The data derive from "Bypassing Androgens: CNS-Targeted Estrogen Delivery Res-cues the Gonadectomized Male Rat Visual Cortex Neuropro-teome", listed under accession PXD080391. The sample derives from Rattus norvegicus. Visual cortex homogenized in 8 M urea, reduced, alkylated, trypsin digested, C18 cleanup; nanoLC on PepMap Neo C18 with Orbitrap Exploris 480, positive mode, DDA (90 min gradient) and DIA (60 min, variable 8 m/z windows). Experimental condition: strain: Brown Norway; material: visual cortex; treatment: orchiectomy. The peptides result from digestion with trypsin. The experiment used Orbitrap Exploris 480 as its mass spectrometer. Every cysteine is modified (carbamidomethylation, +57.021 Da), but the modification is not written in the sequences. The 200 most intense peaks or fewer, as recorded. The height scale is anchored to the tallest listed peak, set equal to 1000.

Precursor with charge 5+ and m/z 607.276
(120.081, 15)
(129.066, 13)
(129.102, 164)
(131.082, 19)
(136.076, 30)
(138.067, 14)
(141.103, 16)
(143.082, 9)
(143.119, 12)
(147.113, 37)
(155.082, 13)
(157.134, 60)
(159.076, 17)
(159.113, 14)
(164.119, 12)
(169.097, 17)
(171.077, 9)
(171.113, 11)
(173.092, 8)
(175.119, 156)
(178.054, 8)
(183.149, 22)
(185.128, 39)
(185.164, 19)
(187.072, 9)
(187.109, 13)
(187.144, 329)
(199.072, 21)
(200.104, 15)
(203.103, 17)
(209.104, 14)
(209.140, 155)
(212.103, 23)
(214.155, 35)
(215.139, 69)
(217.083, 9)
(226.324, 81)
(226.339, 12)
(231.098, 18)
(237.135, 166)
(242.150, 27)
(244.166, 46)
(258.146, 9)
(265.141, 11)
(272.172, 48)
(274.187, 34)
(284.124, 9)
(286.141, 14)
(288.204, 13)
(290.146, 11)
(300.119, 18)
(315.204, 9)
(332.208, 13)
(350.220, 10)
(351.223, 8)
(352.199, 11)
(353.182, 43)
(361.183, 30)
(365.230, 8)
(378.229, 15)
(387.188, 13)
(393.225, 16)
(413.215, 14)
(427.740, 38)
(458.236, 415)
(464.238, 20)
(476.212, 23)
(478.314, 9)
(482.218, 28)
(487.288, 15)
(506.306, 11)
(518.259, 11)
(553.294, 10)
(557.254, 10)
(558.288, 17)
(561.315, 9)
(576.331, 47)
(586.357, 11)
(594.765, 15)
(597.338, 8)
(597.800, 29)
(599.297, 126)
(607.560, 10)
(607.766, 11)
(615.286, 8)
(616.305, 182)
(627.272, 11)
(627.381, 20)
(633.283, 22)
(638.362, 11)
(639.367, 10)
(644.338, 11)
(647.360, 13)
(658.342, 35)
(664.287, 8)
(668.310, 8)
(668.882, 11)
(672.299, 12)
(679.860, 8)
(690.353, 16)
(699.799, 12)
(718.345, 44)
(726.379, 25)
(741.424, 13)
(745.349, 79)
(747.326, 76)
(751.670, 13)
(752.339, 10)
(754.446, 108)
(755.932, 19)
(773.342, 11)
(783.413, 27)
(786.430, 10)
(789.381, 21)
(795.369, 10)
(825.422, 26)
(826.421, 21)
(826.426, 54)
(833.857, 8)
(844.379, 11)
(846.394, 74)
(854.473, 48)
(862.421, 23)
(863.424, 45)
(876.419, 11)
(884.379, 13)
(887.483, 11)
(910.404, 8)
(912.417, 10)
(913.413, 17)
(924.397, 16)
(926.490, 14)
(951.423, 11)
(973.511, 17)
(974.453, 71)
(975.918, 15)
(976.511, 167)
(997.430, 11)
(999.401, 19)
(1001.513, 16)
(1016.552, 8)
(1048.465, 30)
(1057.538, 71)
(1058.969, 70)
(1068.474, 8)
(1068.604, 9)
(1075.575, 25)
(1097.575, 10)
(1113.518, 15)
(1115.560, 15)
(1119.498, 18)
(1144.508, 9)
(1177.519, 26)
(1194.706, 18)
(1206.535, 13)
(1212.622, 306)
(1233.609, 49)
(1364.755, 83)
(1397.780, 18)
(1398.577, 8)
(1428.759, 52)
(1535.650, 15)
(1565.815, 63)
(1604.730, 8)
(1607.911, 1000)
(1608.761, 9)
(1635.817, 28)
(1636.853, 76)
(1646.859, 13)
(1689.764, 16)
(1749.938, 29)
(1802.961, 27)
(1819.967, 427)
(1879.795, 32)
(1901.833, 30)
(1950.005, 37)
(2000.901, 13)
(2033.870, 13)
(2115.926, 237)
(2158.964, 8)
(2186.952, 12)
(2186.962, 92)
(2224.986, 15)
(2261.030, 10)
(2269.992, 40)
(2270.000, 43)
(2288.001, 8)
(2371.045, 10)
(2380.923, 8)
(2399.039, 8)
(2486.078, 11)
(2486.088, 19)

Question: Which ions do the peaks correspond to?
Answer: {"175.119": "y1 +R", "290.146": "y2 +D", "361.183": "y3 +A", "458.236": "y4 +P", "265.141": "y5 2+ +A", "616.305": "y6 +S", "745.349": "y7 +E", "846.394": "y8 +T", "1689.764": "y16", "237.135": "b2 +HV", "482.218": "b4 +MN", "718.345": "b6 +VH", "789.381": "b7 +A", "876.419": "b8 +S", "1048.465": "b10 +GD", "1119.498": "b11 +A", "1206.535": "b12 +S", "672.299": "b13 2+ +H", "1901.833": "b18", "951.423": "b18 2+", "2000.901": "b19 +V", "2115.926": "b20 +D", "2186.962": "b21 +A", "2288.001": "b22 +T", "1144.508": "b22 2+", "1113.518": "y11-H2O", "594.765": "b12-H2O 2+", "2270.000": "b22-H2O", "2399.039": "b23-H2O", "2486.088": "b24-H2O", "209.140": "a2", "690.353": "a6", "2158.964": "a21", "284.124": "int(PAD)", "286.141": "int(VDA)", "387.188": "int(VDAT)"}

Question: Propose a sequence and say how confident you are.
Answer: HVMNVHASGDASHTARDDVDATESAPADR (confidence 0.99)